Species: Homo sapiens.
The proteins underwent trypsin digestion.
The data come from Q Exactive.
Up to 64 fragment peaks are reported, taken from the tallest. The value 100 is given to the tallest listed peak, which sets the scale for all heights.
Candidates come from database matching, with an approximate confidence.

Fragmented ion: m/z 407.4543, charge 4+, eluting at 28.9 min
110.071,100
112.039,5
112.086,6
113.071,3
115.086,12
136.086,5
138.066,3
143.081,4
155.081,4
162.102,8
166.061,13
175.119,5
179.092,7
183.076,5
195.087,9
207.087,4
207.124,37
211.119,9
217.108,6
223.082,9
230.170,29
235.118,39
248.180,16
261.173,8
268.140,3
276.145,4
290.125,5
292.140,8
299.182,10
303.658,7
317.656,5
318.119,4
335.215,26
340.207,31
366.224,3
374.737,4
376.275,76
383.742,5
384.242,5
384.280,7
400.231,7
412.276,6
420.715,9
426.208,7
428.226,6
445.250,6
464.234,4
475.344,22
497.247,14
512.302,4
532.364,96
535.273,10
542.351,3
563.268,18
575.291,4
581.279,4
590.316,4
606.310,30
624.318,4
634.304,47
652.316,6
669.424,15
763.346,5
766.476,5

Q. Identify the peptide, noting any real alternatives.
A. [Acetyl]-SAARES[Phospho]HPHGVK[TMT6plex]
Conf.: 0.90
Competing matches: [Acetyl]-S[Phospho]AARESHPHGVK[TMT6plex], probability 0.05
The fragments leave the site open.

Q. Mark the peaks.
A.
376.275 → y(1) +K[TMT6plex]
475.344 → y(2) +V
532.364 → y(3) +G
669.424 → y(4) +H
335.215 → y(4)(2+)
766.476 → y(5) +P
383.742 → y(5)(2+)
428.226 → b(4)
183.076 → b(2)-H2O
763.346 → b(7)-H3PO4
400.231 → a(4)
115.086 → int(AA-CO)
143.081 → int(AA)
195.087 → int(HG)
207.124 → int(HP-CO)
235.118 → int(HP)
292.140 → int(PHG)
299.182 → int(AAR)
110.071 → imm. H
112.086 → imm. R-NH3
230.170 → whole tag

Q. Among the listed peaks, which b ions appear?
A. b4.

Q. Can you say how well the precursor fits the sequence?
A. Calculated m/z: 407.4542; error: +0.2 ppm.

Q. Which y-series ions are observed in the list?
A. y1, y2, y3, y4 and y5.

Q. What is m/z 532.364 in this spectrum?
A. You are looking at y(3) at m/z 532.364, which corresponds to the last 3 residues (GVK), charge 1+.